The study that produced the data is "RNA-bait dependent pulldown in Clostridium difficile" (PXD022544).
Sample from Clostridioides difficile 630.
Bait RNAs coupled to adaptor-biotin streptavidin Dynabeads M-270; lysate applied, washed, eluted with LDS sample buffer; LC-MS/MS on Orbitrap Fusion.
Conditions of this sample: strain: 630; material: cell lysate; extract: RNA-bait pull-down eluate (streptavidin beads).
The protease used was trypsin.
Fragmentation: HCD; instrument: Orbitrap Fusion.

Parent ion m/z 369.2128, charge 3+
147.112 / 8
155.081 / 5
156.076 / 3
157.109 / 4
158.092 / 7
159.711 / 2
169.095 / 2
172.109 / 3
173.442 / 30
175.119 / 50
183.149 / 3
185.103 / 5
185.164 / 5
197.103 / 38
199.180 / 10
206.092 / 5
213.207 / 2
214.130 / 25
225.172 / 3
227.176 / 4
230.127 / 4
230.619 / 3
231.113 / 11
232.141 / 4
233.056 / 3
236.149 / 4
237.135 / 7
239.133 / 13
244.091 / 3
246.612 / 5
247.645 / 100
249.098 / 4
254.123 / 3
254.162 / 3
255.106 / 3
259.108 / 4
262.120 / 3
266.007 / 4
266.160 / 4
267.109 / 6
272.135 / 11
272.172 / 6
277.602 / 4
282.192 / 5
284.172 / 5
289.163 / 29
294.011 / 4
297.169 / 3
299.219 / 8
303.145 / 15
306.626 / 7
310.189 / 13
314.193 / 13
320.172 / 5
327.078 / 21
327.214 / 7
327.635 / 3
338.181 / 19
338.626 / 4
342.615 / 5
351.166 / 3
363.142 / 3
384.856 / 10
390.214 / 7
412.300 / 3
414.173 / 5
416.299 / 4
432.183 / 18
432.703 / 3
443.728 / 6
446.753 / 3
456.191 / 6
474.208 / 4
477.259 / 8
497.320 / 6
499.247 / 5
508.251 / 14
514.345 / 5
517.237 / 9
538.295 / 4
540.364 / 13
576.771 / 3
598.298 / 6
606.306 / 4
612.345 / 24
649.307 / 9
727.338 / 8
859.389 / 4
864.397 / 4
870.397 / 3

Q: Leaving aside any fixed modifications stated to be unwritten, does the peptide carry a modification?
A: No, none to report.

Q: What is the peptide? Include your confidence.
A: GRIIGDYRR
Estimated probability: 98%

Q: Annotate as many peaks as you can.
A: y(3)++ = 247.645 | y(1) = 175.119 | b(2)-NH3 = 197.103 | b(2) = 214.130 | b(6) = 612.345 | y(2)-NH3 = 314.193 | y(3)-NH3++ = 239.133 | b(3)-NH3 = 310.189 | int. II-CO = 199.180 | y(5)-NH3 = 649.307 | y(3)-NH3 = 477.259 | a(3) = 299.219 | b(3) = 327.214 | y(6)++ = 390.214 | y(1)-NH3 = 158.092 | b(5) = 497.320 | int. YR = 320.172 | int. II = 227.176 | y(1)-H2O = 157.109 | y(7)++ = 446.753

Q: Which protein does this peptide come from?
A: Formate acetyltransferase (plfB, Q189V5), residues 168 to 176.

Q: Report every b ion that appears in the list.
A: b2, b3, b5 and b6.